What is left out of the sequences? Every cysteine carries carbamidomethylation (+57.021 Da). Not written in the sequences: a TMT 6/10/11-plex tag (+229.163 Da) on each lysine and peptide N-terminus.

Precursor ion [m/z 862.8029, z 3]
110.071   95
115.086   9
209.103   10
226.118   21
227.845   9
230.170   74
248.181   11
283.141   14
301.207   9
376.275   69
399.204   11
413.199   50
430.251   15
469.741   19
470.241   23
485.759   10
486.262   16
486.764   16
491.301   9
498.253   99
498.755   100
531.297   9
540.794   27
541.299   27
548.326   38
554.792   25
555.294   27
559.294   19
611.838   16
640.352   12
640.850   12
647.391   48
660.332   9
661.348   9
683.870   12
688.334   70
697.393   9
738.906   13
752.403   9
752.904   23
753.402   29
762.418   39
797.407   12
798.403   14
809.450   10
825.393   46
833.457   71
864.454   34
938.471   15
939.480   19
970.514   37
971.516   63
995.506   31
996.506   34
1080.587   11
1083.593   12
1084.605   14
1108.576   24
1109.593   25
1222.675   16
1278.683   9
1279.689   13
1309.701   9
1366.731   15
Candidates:
1. AEEEHLGILGPQLHADVGDK (confidence 0.99)
Theoretical neutral mass: 2585.3855 Da | Precursor error: +0.5 ppm | Backbone bonds with an ion: 17 of 19 | Species: Homo sapiens | Precursor neutral mass: 2585.387 Da
Peak assignments: 110.071 -> immonium H | 209.103 -> internal-HA | 226.118 -> internal-PQ | 230.170 -> tag ion | 283.141 -> internal-GPQ | 301.207 -> b1+ | 376.275 -> y1+ | 413.199 -> b5++ | 430.251 -> b2+ | 469.741 -> b6++ | 485.759 -> y7++ | 491.301 -> y2+ | 498.253 -> b7++ | 498.755 -> b7++ isotope | 531.297 -> a3+ | 548.326 -> y3+ | 554.792 -> b8++ | 555.294 -> b8++ isotope | 559.294 -> b3+ | 647.391 -> y4+ | 688.334 -> b4+ | 752.403 -> b12++ | 762.418 -> y5+ | 825.393 -> b5+ | 833.457 -> y6+ | 938.471 -> b6+ | 970.514 -> y7+ | 995.506 -> b7+ | 996.506 -> b7+ isotope | 1080.587 -> a8+ | 1083.593 -> y8+ | 1084.605 -> y8+ isotope | 1108.576 -> b8+ | 1278.683 -> b10+ | 1279.689 -> b10+ isotope

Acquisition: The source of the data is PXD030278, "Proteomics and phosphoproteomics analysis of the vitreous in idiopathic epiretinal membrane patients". The sample was taken from Homo sapiens. Recorded for this sample: material: vitreous humor. Proteolysis: trypsin. Tandem mass spectra were obtained on Orbitrap Exploris 480 by means of HCD fragmentation.